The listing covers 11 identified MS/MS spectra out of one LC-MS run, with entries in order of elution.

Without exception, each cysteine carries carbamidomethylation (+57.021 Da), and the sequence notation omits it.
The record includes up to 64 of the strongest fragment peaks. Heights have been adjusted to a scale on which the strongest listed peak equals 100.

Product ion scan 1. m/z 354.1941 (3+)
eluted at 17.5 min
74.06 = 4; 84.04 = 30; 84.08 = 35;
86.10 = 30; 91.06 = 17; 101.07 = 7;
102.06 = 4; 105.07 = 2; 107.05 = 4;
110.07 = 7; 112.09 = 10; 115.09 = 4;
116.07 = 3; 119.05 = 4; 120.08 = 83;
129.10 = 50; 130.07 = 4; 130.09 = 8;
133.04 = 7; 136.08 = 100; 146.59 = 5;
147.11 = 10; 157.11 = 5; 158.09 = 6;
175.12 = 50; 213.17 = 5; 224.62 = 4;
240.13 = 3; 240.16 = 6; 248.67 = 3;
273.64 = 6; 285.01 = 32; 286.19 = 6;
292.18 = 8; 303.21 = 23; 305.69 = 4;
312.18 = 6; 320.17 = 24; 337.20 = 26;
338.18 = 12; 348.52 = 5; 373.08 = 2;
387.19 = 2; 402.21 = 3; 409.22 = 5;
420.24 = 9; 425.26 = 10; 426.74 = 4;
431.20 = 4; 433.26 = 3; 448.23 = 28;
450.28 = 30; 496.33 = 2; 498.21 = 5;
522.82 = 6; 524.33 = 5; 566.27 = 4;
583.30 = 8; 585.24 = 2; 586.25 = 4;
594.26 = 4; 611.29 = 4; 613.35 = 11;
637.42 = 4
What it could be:
* RYQYFKR, probability 99%
Assignments: 84.04 = immonium Q-NH3; 84.08 = immonium K-NH3; 101.07 = immonium Q; 112.09 = immonium R-NH3; 120.08 = immonium F; 136.08 = immonium Y; 157.11 = y(1)-H2O; 158.09 = y(1)-NH3; 175.12 = y(1); 224.62 = b(3)++; 286.19 = y(2)-NH3; 292.18 = a(2); 303.21 = y(2); 320.17 = b(2); 348.52 = p-NH3+++; 420.24 = a(3); 431.20 = b(3)-NH3; 433.26 = y(3)-NH3; 448.23 = b(3); 450.28 = y(3); 583.30 = a(4); 594.26 = b(4)-NH3; 611.29 = b(4); 613.35 = y(4)

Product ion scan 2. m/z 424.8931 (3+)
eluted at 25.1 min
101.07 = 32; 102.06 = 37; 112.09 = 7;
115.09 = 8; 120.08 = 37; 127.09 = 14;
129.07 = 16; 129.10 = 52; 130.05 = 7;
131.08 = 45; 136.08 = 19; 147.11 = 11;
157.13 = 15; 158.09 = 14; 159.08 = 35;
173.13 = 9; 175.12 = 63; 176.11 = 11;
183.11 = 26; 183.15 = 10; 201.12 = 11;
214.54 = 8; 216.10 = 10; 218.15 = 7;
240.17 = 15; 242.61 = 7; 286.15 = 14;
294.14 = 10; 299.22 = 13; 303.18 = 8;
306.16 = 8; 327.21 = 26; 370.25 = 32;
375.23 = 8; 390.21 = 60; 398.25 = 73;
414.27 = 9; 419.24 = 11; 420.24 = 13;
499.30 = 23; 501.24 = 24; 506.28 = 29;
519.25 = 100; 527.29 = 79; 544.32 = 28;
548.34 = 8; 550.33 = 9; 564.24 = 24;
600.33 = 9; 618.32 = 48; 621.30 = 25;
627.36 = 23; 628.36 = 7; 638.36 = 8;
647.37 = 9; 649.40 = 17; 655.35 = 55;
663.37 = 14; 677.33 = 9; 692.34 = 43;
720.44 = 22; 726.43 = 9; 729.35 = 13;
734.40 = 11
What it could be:
* RGLAEQVESQR, probability 99%
Assignments: 101.07 = immonium Q; 102.06 = immonium E; 112.09 = immonium R-NH3; 158.09 = y(1)-NH3; 175.12 = y(1); 216.10 = internal-SQ; 286.15 = y(2)-NH3; 299.22 = a(3); 303.18 = y(2); 327.21 = b(3); 370.25 = a(4); 390.21 = y(3); 398.25 = b(4); 499.30 = a(5); 501.24 = y(4)-H2O; 519.25 = y(4); 527.29 = b(5); 618.32 = y(5); 627.36 = a(6); 655.35 = b(6); 729.35 = y(6)-NH3

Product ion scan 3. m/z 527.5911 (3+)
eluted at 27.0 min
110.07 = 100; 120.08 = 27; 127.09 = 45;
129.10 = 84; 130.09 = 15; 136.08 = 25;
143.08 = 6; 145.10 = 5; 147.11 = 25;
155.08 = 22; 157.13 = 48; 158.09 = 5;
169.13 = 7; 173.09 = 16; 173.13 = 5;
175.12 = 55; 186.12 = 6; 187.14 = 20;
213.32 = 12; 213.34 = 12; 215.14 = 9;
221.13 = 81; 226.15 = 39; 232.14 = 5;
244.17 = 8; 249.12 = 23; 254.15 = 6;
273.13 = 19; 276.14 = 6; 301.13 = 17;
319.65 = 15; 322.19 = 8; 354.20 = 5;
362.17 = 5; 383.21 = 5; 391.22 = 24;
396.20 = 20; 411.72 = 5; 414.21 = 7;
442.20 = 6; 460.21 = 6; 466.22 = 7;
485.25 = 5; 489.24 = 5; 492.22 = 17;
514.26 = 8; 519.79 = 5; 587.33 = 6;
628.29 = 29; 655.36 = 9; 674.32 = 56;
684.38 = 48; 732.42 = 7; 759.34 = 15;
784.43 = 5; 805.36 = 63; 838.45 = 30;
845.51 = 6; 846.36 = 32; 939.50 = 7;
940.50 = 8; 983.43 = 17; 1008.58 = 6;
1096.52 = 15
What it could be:
* AIHYLHSMNMAHR, probability 99%
Assignments: 110.07 = immonium H; 136.08 = immonium Y; 157.13 = a(2); 158.09 = y(1)-NH3; 175.12 = y(1); 322.19 = b(3); 383.21 = y(3); 411.72 = b(7)++; 414.21 = internal-IHY; 466.22 = y(11)+++; 485.25 = b(4); 492.22 = y(8)++; 514.26 = y(4); 628.29 = y(5); 759.34 = y(6); 846.36 = y(7); 983.43 = y(8); 1096.52 = y(9)
Likely also present: ITGPPANVQR (2+), giving 215.14 = b(2); 587.33 = y(5); 684.38 = y(6); 838.45 = y(8); 939.50 = y(9)

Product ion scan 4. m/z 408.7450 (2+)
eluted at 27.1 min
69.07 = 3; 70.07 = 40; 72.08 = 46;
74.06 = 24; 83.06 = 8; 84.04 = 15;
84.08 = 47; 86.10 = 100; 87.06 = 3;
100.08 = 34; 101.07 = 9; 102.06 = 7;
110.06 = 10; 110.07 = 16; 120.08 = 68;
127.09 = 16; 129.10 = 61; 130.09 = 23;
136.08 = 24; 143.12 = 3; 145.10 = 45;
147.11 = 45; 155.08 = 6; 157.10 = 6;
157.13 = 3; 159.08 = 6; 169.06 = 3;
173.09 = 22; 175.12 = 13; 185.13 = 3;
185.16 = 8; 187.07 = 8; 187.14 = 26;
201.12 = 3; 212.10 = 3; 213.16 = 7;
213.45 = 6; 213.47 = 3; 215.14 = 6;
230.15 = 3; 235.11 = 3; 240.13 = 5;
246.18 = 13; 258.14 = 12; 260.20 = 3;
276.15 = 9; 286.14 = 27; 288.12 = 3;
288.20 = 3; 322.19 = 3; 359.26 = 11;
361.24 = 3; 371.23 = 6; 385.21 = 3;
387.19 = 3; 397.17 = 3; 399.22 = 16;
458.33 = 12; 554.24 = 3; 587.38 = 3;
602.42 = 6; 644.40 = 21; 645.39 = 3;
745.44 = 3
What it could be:
* ATGEVLVK, probability 99%
Assignments: 72.08 = immonium V; 74.06 = immonium T; 84.04 = immonium E-H2O; 84.08 = immonium K-NH3; 86.10 = immonium L/I; 102.06 = immonium E; 129.10 = y(1)-H2O; 130.09 = y(1)-NH3; 145.10 = a(2); 147.11 = y(1); 155.08 = b(2)-H2O; 173.09 = b(2); 212.10 = b(3)-H2O; 246.18 = y(2); 286.14 = internal-GEV; 288.12 = internal-TGE; 359.26 = y(3); 387.19 = internal-TGEV; 399.22 = internal-GEVL; 458.33 = y(4); 587.38 = y(5); 644.40 = y(6); 745.44 = y(7)

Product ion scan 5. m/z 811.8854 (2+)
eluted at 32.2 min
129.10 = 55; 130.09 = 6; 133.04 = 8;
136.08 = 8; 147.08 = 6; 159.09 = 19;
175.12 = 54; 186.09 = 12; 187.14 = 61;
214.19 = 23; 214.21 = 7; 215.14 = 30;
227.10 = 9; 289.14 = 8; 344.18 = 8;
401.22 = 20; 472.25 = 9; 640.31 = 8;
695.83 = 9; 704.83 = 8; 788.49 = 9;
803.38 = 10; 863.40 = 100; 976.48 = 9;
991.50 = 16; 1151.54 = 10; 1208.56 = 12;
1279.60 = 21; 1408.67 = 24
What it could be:
* TIEAGCKPYMAPER, probability 99%
Assignments: 133.04 = immonium C(cam); 136.08 = immonium Y; 175.12 = y(1); 187.14 = a(2); 215.14 = b(2); 227.10 = internal-PE; 289.14 = internal-CK; 344.18 = b(3); 401.22 = y(3); 472.25 = y(4); 640.31 = y(11)++; 695.83 = y(12)-H2O++; 704.83 = y(12)++; 803.38 = p-NH3++; 863.40 = y(7); 991.50 = y(8); 1151.54 = b(10); 1208.56 = y(10); 1279.60 = y(11); 1408.67 = y(12)

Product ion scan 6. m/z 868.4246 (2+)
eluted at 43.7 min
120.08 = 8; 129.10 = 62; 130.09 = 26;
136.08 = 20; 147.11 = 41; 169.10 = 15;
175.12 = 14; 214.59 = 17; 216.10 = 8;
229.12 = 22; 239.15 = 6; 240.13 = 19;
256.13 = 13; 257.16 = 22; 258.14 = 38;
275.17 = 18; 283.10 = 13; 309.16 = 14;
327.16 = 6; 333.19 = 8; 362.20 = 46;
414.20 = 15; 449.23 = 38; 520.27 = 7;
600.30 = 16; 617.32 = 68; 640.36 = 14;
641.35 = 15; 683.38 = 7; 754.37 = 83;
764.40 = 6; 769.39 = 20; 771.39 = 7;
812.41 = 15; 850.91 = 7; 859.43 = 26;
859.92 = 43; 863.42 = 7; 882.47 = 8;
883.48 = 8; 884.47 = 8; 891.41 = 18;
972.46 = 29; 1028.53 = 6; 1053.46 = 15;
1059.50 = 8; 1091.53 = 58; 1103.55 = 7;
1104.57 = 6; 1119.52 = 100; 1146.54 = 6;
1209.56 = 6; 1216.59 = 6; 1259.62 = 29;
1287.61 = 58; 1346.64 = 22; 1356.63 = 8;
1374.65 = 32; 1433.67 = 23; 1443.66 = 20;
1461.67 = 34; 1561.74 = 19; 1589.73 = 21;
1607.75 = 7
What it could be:
* LDANIRECFPASSQK, probability 99%
Assignments: 120.08 = immonium F; 129.10 = y(1)-H2O; 130.09 = y(1)-NH3; 147.11 = y(1); 169.10 = internal-PA; 216.10 = internal-SQ; 229.12 = b(2); 256.13 = internal-PAS; 257.16 = y(2)-H2O; 258.14 = y(2)-NH3; 275.17 = y(2); 362.20 = y(3); 414.20 = b(4); 449.23 = y(4); 520.27 = y(5); 600.30 = y(6)-NH3; 617.32 = y(6); 683.38 = b(6); 754.37 = y(13)++; 764.40 = y(7); 812.41 = b(7); 859.43 = p-H2O++; 859.92 = p-NH3++; 972.46 = b(8); 1053.46 = y(9); 1091.53 = a(9); 1119.52 = b(9); 1209.56 = y(10); 1216.59 = b(10); 1259.62 = a(11); 1287.61 = b(11); 1346.64 = a(12); 1356.63 = b(12)-H2O; 1374.65 = b(12); 1433.67 = a(13); 1443.66 = b(13)-H2O; 1461.67 = b(13); 1561.74 = a(14); 1589.73 = b(14)

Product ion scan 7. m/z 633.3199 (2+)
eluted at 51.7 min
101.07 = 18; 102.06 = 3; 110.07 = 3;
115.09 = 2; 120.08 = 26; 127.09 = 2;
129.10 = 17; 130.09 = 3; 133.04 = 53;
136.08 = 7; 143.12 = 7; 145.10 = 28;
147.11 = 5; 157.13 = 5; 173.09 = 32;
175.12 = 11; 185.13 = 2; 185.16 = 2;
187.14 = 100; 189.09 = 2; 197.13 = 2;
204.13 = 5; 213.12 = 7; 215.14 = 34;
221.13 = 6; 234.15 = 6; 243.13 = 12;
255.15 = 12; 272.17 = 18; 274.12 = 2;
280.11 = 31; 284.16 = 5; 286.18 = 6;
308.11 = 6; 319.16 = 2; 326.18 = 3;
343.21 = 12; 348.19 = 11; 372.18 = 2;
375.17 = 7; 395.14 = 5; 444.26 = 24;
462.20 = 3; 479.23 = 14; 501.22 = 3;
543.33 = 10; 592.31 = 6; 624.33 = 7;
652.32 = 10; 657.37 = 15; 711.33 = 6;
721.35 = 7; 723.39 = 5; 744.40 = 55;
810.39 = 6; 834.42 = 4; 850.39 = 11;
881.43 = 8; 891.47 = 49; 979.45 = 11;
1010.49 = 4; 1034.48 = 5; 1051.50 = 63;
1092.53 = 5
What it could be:
* TLCFSNVTAPR, probability 99%
Assignments: 120.08 = immonium F; 133.04 = immonium C(cam); 145.10 = internal-TA-CO; 173.09 = internal-TA; 175.12 = y(1); 187.14 = a(2); 197.13 = b(2)-H2O; 215.14 = b(2); 255.15 = y(2)-NH3; 272.17 = y(2); 274.12 = internal-LC; 280.11 = internal-CF-CO; 308.11 = internal-CF; 326.18 = y(3)-NH3; 343.21 = y(3); 375.17 = b(3); 395.14 = internal-CFS; 444.26 = y(4); 543.33 = y(5); 657.37 = y(6); 744.40 = y(7); 891.47 = y(8); 1034.48 = y(9)-NH3; 1051.50 = y(9)

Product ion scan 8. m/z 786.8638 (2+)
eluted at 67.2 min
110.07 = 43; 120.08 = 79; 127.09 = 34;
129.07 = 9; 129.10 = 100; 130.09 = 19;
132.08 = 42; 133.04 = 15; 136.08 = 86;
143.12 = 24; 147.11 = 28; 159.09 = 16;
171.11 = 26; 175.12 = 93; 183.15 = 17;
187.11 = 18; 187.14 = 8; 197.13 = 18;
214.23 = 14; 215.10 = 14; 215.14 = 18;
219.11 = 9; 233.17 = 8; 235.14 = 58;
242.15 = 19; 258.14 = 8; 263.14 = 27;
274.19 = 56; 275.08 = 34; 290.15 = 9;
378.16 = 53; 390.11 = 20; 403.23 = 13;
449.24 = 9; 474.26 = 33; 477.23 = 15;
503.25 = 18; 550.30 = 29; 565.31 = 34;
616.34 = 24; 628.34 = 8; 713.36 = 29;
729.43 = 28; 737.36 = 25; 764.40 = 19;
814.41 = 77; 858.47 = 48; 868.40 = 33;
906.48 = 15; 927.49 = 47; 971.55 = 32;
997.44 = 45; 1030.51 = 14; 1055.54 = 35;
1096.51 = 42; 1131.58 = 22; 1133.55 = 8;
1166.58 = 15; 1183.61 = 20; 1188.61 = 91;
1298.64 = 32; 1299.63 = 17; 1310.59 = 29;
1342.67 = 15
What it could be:
* NCDQQITYFLDR, probability 90%
Assignments: 120.08 = immonium F; 133.04 = immonium C(cam); 136.08 = immonium Y; 175.12 = y(1); 275.08 = b(2); 290.15 = y(2); 390.11 = b(3); 403.23 = y(3); 550.30 = y(4); 713.36 = y(5); 814.41 = y(6); 927.49 = y(7); 1055.54 = y(8); 1166.58 = y(9)-NH3; 1183.61 = y(9); 1298.64 = y(10)

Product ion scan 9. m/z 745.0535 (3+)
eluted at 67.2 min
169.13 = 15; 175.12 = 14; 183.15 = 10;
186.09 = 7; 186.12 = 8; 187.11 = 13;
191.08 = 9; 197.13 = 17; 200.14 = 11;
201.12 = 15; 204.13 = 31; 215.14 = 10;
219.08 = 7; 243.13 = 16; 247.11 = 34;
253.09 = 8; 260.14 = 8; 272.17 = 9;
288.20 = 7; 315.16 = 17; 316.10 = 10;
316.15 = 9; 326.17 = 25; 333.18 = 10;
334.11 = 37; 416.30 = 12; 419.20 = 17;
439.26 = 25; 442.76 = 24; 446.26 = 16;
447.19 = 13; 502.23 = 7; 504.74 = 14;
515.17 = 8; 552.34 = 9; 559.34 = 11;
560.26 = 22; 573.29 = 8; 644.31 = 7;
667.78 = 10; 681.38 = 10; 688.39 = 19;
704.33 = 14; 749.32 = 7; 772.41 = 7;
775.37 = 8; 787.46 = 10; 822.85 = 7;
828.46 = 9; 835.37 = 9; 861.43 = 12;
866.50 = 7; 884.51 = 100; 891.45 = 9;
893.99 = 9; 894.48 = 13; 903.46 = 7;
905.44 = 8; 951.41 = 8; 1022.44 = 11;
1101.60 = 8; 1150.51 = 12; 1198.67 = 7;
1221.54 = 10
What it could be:
* MSDIMKESLDAKPVEILEGK, probability 99%
Assignments: 169.13 = internal-PV-CO; 186.12 = y(2)-H2O; 187.11 = y(2)-NH3; 191.08 = a(2); 197.13 = internal-PV; 200.14 = internal-AK; 201.12 = internal-SL; 204.13 = y(2); 215.14 = internal-EI-CO; 219.08 = b(2); 243.13 = internal-EI; 260.14 = internal-MK; 315.16 = y(3)-H2O; 316.10 = b(3)-H2O; 316.15 = y(3)-NH3; 326.17 = internal-PVE; 333.18 = y(3); 334.11 = b(3); 419.20 = a(4); 439.26 = internal-PVEI; 442.76 = y(8)++; 446.26 = y(4); 447.19 = b(4); 552.34 = internal-PVEIL; 559.34 = y(5); 681.38 = internal-PVEILE; 688.39 = y(6); 787.46 = y(7); 828.46 = y(15)++; 835.37 = b(7); 866.50 = y(8)-H2O; 884.51 = y(8); 893.99 = y(16)++; 894.48 = y(16)++ isotope; 1150.51 = b(10); 1198.67 = y(11); 1221.54 = b(11)

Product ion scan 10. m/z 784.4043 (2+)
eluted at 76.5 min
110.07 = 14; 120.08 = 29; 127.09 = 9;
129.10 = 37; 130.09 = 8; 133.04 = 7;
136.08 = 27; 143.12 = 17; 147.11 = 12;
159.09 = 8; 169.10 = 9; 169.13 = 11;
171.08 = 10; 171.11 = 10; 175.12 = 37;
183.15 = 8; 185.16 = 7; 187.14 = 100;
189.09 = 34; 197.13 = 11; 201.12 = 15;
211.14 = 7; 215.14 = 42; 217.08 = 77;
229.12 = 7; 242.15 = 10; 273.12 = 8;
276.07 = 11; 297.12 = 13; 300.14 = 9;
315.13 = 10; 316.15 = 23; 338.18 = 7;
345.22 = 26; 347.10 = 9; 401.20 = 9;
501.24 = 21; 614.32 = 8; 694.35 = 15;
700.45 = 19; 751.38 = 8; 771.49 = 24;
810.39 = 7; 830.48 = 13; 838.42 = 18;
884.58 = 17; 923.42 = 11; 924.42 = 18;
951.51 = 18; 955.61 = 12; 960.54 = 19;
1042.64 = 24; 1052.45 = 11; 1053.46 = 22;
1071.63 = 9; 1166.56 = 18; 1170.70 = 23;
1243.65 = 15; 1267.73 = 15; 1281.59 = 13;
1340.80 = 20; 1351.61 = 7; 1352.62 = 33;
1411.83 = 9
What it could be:
* GMLDSIISHLPNDR, probability 90%
Assignments: 110.07 = immonium H; 175.12 = y(1); 273.12 = y(2)-NH3; 501.24 = y(4); 614.32 = y(5); 751.38 = y(6); 838.42 = y(7); 951.51 = y(8)
Likely also present: SEVACDYNAGLQSALAGLINRK (3+), giving 147.11 = y(1); 217.08 = b(2); 316.15 = b(3); 700.45 = y(6); 771.49 = y(7); 1042.64 = y(10); 1170.70 = y(11); 1340.80 = y(13)

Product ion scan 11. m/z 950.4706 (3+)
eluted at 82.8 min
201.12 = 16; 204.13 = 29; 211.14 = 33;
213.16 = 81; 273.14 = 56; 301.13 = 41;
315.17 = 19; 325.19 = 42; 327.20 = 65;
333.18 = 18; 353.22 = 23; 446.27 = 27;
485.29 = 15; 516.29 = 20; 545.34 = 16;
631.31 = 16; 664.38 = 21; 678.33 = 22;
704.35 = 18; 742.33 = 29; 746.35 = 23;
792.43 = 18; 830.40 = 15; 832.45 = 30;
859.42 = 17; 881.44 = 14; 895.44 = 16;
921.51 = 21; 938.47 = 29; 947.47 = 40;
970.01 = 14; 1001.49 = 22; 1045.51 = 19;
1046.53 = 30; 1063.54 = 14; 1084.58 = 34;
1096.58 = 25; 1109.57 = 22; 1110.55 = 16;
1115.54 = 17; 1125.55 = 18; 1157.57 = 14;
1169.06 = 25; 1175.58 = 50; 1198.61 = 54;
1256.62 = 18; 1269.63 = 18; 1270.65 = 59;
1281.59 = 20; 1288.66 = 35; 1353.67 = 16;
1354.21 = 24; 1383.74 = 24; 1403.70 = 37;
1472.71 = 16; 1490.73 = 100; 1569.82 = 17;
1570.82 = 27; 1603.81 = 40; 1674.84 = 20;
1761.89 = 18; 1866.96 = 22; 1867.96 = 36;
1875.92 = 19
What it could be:
* LVNWSCTLNSAISDIEVDKEELEGK, probability 99%
Assignments: 201.12 = internal-IS; 204.13 = y(2); 213.16 = b(2); 273.14 = internal-NW-CO; 301.13 = internal-NW; 315.17 = y(3)-H2O; 327.20 = b(3); 333.18 = y(3); 446.27 = y(4); 704.35 = y(6); 742.33 = b(6)-H2O; 832.45 = y(7); 881.44 = y(16)++; 938.47 = y(17)++; 947.47 = y(8); 1046.53 = y(9); 1125.55 = y(20)++; 1157.57 = y(10)-H2O; 1169.06 = y(21)++; 1175.58 = y(10); 1270.65 = y(11)-H2O; 1288.66 = y(11); 1403.70 = y(12); 1472.71 = y(13)-H2O; 1490.73 = y(13); 1603.81 = y(14); 1674.84 = b(15); 1761.89 = y(16); 1875.92 = y(17)

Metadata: Sample: Dreissena polymorpha. Enzyme: trypsin. Instrument | Q Exactive.